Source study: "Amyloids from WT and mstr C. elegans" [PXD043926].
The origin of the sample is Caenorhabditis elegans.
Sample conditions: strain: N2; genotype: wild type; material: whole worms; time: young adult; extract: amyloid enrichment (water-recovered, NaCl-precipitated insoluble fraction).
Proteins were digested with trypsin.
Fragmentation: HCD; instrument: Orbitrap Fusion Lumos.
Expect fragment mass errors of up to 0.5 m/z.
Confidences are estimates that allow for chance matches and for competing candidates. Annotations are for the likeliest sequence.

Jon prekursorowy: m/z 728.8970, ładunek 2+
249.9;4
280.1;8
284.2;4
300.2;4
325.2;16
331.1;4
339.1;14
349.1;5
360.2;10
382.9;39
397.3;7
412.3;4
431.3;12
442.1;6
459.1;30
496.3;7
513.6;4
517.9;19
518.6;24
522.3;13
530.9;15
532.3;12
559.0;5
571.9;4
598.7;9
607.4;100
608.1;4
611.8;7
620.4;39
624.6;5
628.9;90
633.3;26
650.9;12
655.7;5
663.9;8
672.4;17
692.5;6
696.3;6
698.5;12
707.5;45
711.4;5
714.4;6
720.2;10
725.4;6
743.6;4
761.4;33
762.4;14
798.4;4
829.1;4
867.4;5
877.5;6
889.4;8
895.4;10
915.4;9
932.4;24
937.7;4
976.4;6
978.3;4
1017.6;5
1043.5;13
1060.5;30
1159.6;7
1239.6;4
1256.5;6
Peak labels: y3 +GQR 360.2, y4 +A 431.3, y5 +T 532.3, y6 +T 633.3, y7 +Q 761.4, y8 +K[+43.0058] 932.4, y9 +Q 1060.5, y9++ 530.9, y10 +V 1159.6, y11++ +P 628.9, y12++ +S 672.4, b4 397.3, b6 +QK[+43.0058] 696.3, y8-NH3 915.4, y9-NH3 1043.5, y11-NH3 1239.6, b3-H2O 280.1, precursor-H2O++ 720.2, y7 isotope 762.4
Plausible peptides:
1) ISPVQK[+43.0058]QTTAGQR 0.90
Calculated mass: 1455.7794 Da
Precursor error: +0.0 ppm
Intensity explained: 39%
Backbone bonds with an ion: 10 of 12
Order not shown by the fragments: G11-R13